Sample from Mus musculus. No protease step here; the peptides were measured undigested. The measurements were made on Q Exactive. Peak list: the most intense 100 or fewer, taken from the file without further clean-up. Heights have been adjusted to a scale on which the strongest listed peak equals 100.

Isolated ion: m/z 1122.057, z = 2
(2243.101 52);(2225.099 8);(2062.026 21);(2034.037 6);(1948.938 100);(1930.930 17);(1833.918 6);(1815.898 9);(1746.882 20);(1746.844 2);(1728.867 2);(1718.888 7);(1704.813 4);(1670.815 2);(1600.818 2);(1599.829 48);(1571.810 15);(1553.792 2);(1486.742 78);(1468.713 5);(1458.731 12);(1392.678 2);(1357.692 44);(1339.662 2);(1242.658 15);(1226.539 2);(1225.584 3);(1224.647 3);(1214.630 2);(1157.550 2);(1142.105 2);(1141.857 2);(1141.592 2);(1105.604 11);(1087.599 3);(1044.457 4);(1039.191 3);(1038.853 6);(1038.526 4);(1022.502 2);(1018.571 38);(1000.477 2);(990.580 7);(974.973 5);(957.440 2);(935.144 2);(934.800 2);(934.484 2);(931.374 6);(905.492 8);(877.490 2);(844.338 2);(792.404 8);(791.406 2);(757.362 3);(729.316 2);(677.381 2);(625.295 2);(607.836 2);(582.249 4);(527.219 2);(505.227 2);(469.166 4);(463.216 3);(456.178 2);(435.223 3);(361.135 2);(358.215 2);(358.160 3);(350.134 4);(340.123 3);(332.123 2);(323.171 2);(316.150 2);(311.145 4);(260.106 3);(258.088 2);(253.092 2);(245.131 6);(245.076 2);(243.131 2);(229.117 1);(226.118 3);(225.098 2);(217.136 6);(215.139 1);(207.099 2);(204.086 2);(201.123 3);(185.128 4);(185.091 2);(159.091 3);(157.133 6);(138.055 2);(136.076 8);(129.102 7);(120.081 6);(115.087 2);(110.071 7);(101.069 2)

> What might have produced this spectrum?
MIIYRDLISHDELFSDIY, 99%

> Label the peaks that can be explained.
110.071 = imm. H | 120.081 = imm. F | 136.076 = imm. Y | 201.123 = int. IS | 215.139 = int. EL-CO | 217.136 = a2 | 225.098 = int. SH | 229.117 = int. DL | 243.131 = int. EL | 245.076 = int. DE | 245.131 = b2 | 253.092 = int. HD | 316.150 = int. SDI | 332.123 = int. FSD-H2O | 340.123 = int. SHD | 350.134 = int. FSD | 358.160 = int. DEL | 358.215 = b3 | 463.216 = int. LFSD | 469.166 = int. SHDE | 505.227 = int. DELF | 677.381 = b5 | 791.406 = b13-H2O(2+) | 792.404 = b6 | 877.490 = a7 | 905.492 = b7 | 974.973 = b16(2+) | 990.580 = a8 | 1018.571 = b8 | 1022.502 = b17-H2O(2+) | 1087.599 = b9-H2O | 1105.604 = b9 | 1224.647 = b10-H2O | 1242.658 = b10 | 1357.692 = b11 | 1458.731 = a12 | 1468.713 = b12-H2O | 1486.742 = b12 | 1704.813 = y14-H2O | 1718.888 = a14 | 1728.867 = b14-H2O | 1746.882 = b14 | 1815.898 = b15-H2O | 1833.918 = b15 | 1930.930 = b16-H2O | 1948.938 = b16 | 2034.037 = a17 | 2062.026 = b17 | 2243.101 = precursor

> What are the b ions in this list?
b2, b3, b5, b6, b7, b8, b9, b10, b11, b12, b14, b15, b16 and b17.